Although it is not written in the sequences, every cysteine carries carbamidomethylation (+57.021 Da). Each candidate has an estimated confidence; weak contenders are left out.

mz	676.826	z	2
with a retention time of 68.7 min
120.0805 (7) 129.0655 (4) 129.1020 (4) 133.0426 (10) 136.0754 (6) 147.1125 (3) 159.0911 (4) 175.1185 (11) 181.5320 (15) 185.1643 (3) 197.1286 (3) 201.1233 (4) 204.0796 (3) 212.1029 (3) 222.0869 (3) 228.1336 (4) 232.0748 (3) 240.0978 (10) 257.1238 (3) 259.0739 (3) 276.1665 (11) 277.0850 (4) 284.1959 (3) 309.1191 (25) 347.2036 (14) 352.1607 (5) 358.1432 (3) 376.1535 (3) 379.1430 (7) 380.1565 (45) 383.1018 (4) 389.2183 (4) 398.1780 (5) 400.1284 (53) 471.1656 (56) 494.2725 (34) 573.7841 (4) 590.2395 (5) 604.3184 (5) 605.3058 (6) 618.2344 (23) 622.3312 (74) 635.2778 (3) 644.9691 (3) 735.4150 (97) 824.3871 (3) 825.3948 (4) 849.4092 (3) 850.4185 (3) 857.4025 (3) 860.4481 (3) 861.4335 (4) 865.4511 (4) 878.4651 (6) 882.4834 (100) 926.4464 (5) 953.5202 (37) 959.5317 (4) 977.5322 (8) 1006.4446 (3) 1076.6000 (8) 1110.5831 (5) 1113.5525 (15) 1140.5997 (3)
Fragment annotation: [(175.1185, "y1 +R"), (276.1665, "y2 +T"), (347.2036, "y3 +A"), (494.2725, "y4 +F"), (622.3312, "y5 +Q"), (735.4150, "y6 +I"), (882.4834, "y7 +F"), (953.5202, "y8 +A"), (1113.5525, "y9 +C"), (240.0978, "b2 +[Gln->pyro-Glu]-QQ"), (400.1284, "b3 +C"), (471.1656, "b4 +A"), (618.2344, "b5 +F"), (1006.4446, "b8 +IQF"), (604.3184, "y5-H2O"), (605.3058, "y5-NH3"), (865.4511, "y7-NH3"), (222.0869, "b2-H2O"), (383.1018, "b3-NH3"), (212.1029, "a2"), (590.2395, "a5"), (204.0796, "internal CA-CO"), (232.0748, "internal CA"), (379.1430, "internal CAF"), (389.2183, "internal FIQ"), (120.0805, "imm F"), (133.0426, "imm C(cam)")]
Leading candidate: [Gln->pyro-Glu]-QQCAFIQFATR
Estimated probability: 99%
Other possibilities: none close
Mods: cyclisation to pyroglutamate on the N-terminus
Chemical formula: C60H89N17O17S
Theoretical neutral mass: 1351.6343 Da
Matched intensity: 73%
Bond coverage: 9 of 10
Protein match: Pre-mRNA-splicing factor RBM22 (RBM22, Q9NW64)
Organism: Homo sapiens
Observed mass: 1351.637 Da
Stretches of unproven order: Q1-Q2

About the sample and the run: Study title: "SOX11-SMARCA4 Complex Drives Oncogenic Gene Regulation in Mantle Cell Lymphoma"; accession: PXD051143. The analysed material came from Homo sapiens. The proteins were cleaved with trypsin. For these measurements the instrument was Orbitrap Fusion Lumos and fragmentation was done by HCD.